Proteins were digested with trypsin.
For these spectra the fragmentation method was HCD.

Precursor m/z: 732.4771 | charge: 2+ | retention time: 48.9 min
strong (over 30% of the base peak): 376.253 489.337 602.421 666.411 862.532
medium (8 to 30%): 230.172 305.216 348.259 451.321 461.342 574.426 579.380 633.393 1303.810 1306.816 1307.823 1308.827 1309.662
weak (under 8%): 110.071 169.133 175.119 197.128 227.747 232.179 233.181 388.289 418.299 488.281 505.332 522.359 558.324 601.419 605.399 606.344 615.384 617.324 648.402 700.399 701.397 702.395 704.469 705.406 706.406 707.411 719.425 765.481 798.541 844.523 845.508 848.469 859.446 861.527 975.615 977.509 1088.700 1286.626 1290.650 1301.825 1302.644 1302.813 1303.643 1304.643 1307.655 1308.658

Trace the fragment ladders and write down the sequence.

Precursor m/z = 732.4771, charge = 2+, neutral mass = 1462.940 Da.

Reading the y ions from the C-terminus, with water plus a proton (19.018) as the start:
y1 451.321: +432.303 = K(+304.21)
y2 579.380: +128.059 = Q
y3 666.411: +87.031 = S
y4 765.481: +99.070 = V
y5 862.532: +97.051 = P
y6 975.615: +113.083 = L/I
y7 1088.700: +113.085 = L/I
What remains between the final y ion and the whole peptide (MH+)? 375.25 = A with the terminal +304.21

b ions: N-terminus first, starting mass one proton (1.007):
b1 376.253: +375.246 = A with the terminal +304.21
b2 489.337: +113.084 = L/I
b3 602.421: +113.084 = L/I
b5 798.541: +196.120 = possibly P + V
The gap from the last b ion to the whole peptide (MH+, less water) is 647.40, which corresponds to a gap (residues unknown)

The peptide comes out as [TMTpro]-ALIPVSQK[TMTpro], calculated mass 1462.937 Da. Telling L from I takes more than these masses.

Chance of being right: 99%
Peak annotations: y1 at 451.32, y2 at 579.38, y3 at 666.41, y4 at 765.48, y5 at 862.53, y6 at 975.62, y7 at 1088.70, b1 at 376.25, b2 at 489.34, b3 at 602.42, b5 at 798.54, y3-18 at 648.40, y5-18 at 844.52, y5-17 at 845.51, a1 at 348.26, a2 at 461.34, a3 at 574.43, internal PV-28 at 169.13, internal PV at 197.13, whole tag at 305.22